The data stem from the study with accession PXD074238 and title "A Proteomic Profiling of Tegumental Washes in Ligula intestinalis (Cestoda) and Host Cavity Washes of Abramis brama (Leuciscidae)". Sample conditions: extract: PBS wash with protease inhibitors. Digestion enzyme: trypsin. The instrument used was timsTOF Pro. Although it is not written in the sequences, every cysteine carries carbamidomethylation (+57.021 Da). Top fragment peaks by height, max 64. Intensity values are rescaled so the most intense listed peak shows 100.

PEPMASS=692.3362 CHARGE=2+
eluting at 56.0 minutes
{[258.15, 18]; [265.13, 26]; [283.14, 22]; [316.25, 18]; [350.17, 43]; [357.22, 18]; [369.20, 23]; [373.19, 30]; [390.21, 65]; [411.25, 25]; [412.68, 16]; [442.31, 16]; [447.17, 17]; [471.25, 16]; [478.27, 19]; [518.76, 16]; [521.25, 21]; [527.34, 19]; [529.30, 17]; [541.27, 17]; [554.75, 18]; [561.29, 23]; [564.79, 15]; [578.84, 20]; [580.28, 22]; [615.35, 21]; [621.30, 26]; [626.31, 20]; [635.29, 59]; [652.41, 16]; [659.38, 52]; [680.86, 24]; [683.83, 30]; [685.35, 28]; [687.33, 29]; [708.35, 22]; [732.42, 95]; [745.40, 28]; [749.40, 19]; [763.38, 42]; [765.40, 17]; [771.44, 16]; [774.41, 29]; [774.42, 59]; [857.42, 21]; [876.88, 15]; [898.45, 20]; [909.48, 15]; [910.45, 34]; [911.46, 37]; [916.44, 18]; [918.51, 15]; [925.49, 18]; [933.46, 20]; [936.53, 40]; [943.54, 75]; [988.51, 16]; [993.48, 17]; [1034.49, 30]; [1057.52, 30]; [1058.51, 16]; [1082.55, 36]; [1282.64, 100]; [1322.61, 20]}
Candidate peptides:
1. TPQFFKPGMPFS 0.99
Monoisotopic mass: 1382.6693 Da; Intensity explained: 23%; Cleavages seen: 6 of 11; Order not fixed by the main ion series: P2-Q3, P7-M9, P10-S12
Peak labels: y3 (350.17); y6 (635.29); y7 (763.38); y8 (910.45); y9 (1057.52); y11 (1282.64); b5 (621.30); b6 (749.40); y7-H2O(2+) (373.19); precursor-NH3(2+) (683.83)